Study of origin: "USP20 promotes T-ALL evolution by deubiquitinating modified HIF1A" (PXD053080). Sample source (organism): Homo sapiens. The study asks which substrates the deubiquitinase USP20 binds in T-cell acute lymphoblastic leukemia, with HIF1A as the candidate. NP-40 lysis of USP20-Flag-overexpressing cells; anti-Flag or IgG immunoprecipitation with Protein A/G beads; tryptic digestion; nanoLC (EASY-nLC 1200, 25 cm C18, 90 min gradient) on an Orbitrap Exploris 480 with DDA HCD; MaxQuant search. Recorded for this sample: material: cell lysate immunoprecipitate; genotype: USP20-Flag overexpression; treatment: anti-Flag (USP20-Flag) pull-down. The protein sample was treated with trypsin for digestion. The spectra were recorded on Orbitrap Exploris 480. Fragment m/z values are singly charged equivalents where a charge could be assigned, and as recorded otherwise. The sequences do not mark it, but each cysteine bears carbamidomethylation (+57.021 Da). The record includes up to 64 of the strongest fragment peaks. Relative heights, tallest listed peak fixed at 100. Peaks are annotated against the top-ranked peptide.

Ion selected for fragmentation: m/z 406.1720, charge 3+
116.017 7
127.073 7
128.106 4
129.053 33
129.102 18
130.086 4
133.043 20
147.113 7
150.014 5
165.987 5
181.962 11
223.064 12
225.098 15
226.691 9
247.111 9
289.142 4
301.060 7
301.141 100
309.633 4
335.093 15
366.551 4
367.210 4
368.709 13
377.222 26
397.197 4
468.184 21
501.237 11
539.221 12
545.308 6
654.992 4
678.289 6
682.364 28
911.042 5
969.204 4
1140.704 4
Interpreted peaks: y1 147.113; y5 678.289; b2 225.098; b4 468.184; b5 539.221; y1-H2O 129.102; y1-NH3 130.086; immonium C(cam) 133.043
Peptide candidates: {"SHNEACQENK": "90%"}
Elemental formula: C46H73N17O20S; Theoretical neutral mass: 1215.4938 Da; Mass error: +0.3 ppm; Explained intensity: 23%; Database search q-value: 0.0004